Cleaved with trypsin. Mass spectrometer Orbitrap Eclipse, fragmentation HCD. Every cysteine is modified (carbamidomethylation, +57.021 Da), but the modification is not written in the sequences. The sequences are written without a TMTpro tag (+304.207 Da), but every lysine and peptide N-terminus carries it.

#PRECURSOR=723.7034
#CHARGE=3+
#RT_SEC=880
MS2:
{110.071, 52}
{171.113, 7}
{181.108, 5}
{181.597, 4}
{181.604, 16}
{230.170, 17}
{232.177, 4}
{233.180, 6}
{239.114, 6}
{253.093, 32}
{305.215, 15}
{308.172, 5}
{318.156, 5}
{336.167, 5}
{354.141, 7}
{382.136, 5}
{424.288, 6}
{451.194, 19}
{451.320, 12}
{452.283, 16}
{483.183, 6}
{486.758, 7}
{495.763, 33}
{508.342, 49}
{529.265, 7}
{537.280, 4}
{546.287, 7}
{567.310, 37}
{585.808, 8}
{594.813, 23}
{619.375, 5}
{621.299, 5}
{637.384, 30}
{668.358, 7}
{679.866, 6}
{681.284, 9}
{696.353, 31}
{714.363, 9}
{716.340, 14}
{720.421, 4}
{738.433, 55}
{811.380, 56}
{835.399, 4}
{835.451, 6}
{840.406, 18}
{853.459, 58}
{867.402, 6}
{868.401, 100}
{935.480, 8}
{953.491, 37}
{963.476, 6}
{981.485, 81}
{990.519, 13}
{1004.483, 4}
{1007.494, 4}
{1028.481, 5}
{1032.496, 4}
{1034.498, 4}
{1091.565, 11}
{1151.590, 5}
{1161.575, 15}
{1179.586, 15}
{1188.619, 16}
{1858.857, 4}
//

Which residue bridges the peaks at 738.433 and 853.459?
The match is aspartate (D): gap 115.026, residue mass 115.027.

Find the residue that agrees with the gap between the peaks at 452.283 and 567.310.
The interval measures 115.027 and matches aspartate (D), residue mass 115.027.

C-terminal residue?
K, that is, lysine.

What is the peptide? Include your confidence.
#1 FDEN[Deamidated]GLPTHDTEGK - high, 99%

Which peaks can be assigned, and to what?
y(1)+ at 451.320, y(2)+ at 508.342, y(3)+ at 637.384, y(4)+ at 738.433, y(5)+ at 853.459, y(6)+ at 990.519, y(6)++ at 495.763, y(7)+ at 1091.565, y(7)++ at 546.287, y(8)+ at 1188.619, y(8)++ at 594.813, y(10)++ at 679.866, b(1)+ at 452.283, b(2)+ at 567.310, b(3)+ at 696.353, b(4)+ at 811.380, b(5)+ at 868.401, b(6)+ at 981.485, b(8)+ at 1179.586, b(10)++ at 716.340, y(3)-H2O+ at 619.375, y(4)-H2O+ at 720.421, y(5)-H2O+ at 835.451, y(6)-H2O++ at 486.758, y(7)-H2O++ at 537.280, y(8)-H2O++ at 585.808, b(6)-H2O+ at 963.476, b(8)-H2O+ at 1161.575, a(1)+ at 424.288, a(3)+ at 668.358, a(5)+ at 840.406, a(6)+ at 953.491, a(8)+ at 1151.590, int. GL at 171.113, int. TH at 239.114, int. HD at 253.093, int. PTH-H2O at 318.156, int. PTH at 336.167, int. THD at 354.141, int. PTHD at 451.194, int. HDTE at 483.183, int. PTHDTE at 681.284, immonium H at 110.071, intact tag at 305.215

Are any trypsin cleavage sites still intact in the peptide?
It has none.

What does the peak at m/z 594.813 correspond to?
For m/z 594.813, the assignment is y(8)++: the last 8 residues (PTHDTEGK), charge 2+.

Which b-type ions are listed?
b1, b2, b3, b4, b5, b6, b8 and b10.